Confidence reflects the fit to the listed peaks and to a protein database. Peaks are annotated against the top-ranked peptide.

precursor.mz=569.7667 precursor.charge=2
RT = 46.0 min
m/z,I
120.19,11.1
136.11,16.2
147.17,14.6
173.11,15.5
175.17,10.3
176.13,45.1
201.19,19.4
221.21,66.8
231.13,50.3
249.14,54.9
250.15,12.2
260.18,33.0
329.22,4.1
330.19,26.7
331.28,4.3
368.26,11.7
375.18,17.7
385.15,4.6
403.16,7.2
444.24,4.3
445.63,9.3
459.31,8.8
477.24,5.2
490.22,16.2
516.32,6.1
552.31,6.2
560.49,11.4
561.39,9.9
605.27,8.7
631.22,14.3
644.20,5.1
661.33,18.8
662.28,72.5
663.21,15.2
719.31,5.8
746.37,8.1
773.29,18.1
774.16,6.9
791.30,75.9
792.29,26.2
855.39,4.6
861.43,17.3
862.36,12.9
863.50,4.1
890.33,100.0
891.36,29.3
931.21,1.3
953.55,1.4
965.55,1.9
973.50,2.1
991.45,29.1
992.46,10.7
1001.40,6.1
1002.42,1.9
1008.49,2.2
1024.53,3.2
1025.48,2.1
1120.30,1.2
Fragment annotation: y1 +K 147.17 | y2 +I 260.18 | y3 +D 375.18 | y4 +N[Deamidated] 490.22 | y5 +D 605.27 | y6 +G 662.28 | y7 +E 791.30 | y8 +V 890.33 | y8++ 445.63 | y9 +T 991.45 | b2 +FT 249.14 | b4 +VE 477.24 | y6-H2O 644.20 | y7-H2O 773.29 | y9-H2O 973.50 | b2-H2O 231.13 | b3-H2O 330.19 | b4-H2O 459.31 | b5-H2O 516.32 | b6-H2O 631.22 | b7-H2O 746.37 | a2 221.21 | y6 isotope 663.21 | y7-H2O isotope 774.16 | y7 isotope 792.29 | y8 isotope 891.36
Proposed peptide: FTVEGDN[Deamidated]DIK, 99%
Modifications: deamidation on N7; Mass error: -0.1 ppm; Matched intensity: 71%; Bond coverage: 9 of 9; From protein: Apolipoprotein Bb, tandem duplicate 1 isoform X1 (apobb.1, A0A8M2B7H0); Protein positions: 116-125

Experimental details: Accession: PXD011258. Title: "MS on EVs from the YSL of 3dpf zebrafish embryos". Source organism: Danio rerio. The digestion used trypsin. Run on LTQ Orbitrap, fragmented with HCD. MS2 resolution: low (0.5 m/z tolerance).